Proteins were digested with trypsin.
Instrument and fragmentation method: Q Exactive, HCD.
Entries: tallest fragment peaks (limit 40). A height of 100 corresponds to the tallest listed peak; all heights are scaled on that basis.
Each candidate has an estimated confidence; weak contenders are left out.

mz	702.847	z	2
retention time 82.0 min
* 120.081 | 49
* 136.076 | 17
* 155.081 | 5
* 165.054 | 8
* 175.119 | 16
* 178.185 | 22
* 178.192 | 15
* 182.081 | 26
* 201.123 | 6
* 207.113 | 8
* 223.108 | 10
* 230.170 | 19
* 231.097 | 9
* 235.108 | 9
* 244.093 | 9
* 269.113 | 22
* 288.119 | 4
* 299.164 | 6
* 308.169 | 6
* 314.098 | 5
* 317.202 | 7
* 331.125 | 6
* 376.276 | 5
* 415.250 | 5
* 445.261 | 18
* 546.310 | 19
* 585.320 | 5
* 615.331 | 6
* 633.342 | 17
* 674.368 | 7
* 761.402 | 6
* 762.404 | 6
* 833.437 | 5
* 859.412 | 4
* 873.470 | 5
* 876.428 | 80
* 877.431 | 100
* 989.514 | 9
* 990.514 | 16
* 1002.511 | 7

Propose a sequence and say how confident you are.
[TMT6plex]-SQTSQDLFSY
Probability: 0.99
Also possible: none close

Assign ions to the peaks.
120.081 is F immonium | 136.076 is Y immonium | 182.081 is y1 | 207.113 is int(FS-CO) | 230.170 is intact tag | 235.108 is int(FS) | 244.093 is int(QD) | 269.113 is y2 | 317.202 is b1 | 331.125 is int(SQD) | 445.261 is b2 | 546.310 is b3 | 615.331 is b4-H2O | 633.342 is b4 | 761.402 is b5 | 859.412 is b6-NH3 | 876.428 is b6 | 989.514 is b7

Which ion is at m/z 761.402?
The peak at m/z 761.402 is b5: the first 5 residues (SQTSQ), charge 1+.

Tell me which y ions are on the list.
y1 and y2.

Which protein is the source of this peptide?
Sorbin and SH3 domain-containing protein 1 (SORBS1, Q9BX66), residues 1227 to 1236.